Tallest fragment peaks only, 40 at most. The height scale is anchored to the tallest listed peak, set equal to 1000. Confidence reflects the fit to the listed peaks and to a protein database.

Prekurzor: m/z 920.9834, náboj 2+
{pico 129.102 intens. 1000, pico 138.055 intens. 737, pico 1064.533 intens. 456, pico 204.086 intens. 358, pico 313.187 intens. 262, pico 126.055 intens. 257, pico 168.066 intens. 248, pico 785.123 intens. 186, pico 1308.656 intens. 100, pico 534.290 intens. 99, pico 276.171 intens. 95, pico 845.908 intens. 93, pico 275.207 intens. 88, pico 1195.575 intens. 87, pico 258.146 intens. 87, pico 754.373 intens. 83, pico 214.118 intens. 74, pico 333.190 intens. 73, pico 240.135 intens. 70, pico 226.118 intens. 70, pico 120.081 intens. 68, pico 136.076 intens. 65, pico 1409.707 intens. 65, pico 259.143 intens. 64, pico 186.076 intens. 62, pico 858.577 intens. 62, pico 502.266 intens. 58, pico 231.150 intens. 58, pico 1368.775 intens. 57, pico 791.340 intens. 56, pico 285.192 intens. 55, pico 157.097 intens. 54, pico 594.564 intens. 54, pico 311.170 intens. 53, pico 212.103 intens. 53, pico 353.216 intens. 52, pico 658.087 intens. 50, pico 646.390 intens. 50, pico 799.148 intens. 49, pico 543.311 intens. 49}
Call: FKGVTLMPNVGYGSDKK [almost certain, 99%]
Elemental formula: C83H133N21O24S
Precursor mass error: -1.7 ppm
Explained intensity: 47%
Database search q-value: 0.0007
Neutral mass: 1839.952 Da
Order not fixed by the main ion series: F1-K2, P8-V10, G11-Y12, G13-D15
Ions assigned:
mz,ion
120.081,F immonium
129.102,y1-H2O
136.076,Y immonium
240.135,int(GVT-H2O)
258.146,int(GVT)
259.143,b2-NH3
275.207,y2
276.171,b2
285.192,int(KGV)
311.170,int(PNV)
333.190,b3
534.290,y5
646.390,b6
754.373,y7
1064.533,y10
1195.575,y11
1308.656,y12
1409.707,y13

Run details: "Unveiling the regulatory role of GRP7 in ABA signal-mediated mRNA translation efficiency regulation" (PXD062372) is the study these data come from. The sample was prepared from Arabidopsis thaliana. The study examines how abscisic acid signalling regulates mRNA translation efficiency in Arabidopsis through the RNA-binding proteins GRP7 and GRP8. In this proteomics part, FLAG-tagged ribosomal protein eL18 was immunoprecipitated from transgenic seedlings to identify ribosome-associated proteins, with wild-type Col-0 seedlings as the negative control. The proteins were cleaved with trypsin. Fragmentation was done with HCD.